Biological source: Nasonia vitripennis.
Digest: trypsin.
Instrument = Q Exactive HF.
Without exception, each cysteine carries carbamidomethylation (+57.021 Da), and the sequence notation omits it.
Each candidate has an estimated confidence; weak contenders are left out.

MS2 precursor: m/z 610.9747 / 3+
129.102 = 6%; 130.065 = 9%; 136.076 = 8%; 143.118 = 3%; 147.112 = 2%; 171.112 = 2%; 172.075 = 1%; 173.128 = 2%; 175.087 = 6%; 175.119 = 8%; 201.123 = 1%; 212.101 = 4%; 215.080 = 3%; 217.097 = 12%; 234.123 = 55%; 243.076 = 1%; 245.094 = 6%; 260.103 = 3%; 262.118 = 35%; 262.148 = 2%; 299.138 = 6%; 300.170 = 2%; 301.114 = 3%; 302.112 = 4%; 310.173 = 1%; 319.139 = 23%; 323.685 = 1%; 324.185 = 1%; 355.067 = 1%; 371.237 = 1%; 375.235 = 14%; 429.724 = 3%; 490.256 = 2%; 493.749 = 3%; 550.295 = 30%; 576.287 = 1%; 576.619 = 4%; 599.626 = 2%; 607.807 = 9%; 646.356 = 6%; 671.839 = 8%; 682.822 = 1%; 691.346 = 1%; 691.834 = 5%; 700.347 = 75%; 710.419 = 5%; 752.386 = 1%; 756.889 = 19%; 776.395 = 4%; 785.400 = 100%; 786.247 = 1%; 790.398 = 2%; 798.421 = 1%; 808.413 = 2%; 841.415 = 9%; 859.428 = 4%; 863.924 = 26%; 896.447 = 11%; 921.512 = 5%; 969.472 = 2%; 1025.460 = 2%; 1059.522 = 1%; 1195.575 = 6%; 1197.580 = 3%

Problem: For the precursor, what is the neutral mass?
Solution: Take the m/z, subtract 1.00728, multiply what remains by 3, and you get 1829.902 Da.

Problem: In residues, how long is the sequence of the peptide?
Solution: A total of 16 residues.

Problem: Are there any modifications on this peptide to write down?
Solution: Nope.

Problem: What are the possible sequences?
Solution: NFGIGQDIQPDRDLSR, almost certain

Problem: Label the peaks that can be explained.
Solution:
175.119  y1
262.148  y2
375.235  y3
490.256  y4
646.356  y5
323.685  y5++
429.724  y7++
493.749  y8++
550.295  y9++
607.807  y10++
671.839  y11++
700.347  y12++
756.889  y13++
262.118  b2
319.139  b3
841.415  y7-NH3
969.472  y8-NH3
1197.580  y10-NH3
691.346  y12-H2O++
691.834  y12-NH3++
245.094  b2-NH3
302.112  b3-NH3
234.123  a2
143.118  internal GI-CO
171.112  internal GI
173.128  internal LS-CO
201.123  internal LS
301.114  internal GQD

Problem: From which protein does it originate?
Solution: 60S ribosomal protein L7a (A0A7M6UVP5), residues 40 to 55.

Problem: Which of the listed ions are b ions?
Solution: b2 and b3.